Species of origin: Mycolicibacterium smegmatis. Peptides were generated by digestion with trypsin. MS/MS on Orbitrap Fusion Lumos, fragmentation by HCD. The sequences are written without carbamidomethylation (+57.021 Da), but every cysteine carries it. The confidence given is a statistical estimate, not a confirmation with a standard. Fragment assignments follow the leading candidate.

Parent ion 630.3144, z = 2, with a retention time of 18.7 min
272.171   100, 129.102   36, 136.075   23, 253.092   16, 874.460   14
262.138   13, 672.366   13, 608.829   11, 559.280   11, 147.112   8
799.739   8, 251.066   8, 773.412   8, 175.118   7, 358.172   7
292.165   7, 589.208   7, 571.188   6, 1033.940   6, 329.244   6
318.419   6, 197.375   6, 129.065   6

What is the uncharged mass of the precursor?
Neutral mass: 1258.614 Da; formula: (m/z − 1.00728) × 2.

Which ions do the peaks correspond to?
129.065 [b2+] | 175.118 [y1+] | 272.171 [y2+] | 559.280 [y5+] | 672.366 [y6+] | 773.412 [y7+] | 874.460 [y8+]

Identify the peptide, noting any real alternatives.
{"AGEGATTIATDPR": 0.99}